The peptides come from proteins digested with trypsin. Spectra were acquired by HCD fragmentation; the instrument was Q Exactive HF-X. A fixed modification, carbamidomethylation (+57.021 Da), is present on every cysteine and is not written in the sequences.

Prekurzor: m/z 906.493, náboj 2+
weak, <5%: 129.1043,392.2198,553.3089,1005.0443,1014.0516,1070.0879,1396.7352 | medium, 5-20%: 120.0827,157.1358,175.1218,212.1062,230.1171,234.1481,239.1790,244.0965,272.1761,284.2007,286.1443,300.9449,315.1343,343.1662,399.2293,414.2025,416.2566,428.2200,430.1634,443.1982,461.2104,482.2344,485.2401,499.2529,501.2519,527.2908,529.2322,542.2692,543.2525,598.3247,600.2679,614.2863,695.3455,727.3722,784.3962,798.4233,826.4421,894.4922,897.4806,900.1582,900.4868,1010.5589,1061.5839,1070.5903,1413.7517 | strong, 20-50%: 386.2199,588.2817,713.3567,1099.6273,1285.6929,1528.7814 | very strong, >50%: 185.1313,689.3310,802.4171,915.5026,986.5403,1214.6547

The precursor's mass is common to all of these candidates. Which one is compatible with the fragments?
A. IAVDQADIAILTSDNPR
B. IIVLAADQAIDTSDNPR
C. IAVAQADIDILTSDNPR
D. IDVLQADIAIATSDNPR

It's A: IAVDQADIAILTSDNPR. Ion types: b and y; matched: 22 for A, 5 for B, 12 for C and 5 for D.

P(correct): 99%
Peaks accounted for:
ion	m/z
y1	175.1218
y2	272.1761
y3	386.2199
y4	501.2519
y5	588.2817
y6	689.3310
y7	802.4171
y8	915.5026
y9	986.5403
y10	1099.6273
y11	1214.6547
y12	1285.6929
y13	1413.7517
y14	1528.7814
b2	185.1313
b3	284.2007
b4	399.2293
b5	527.2908
b6	598.3247
b7	713.3567
b8	826.4421
b9	897.4806
b10	1010.5589
y13-NH3	1396.7352
b7-H2O	695.3455
a2	157.1358
NP internal	212.1062
DQ internal	244.0965
AVD internal	286.1443
DQA internal	315.1343
VDQ internal	343.1662
AVDQ internal	414.2025
QADI internal	428.2200
DQAD internal	430.1634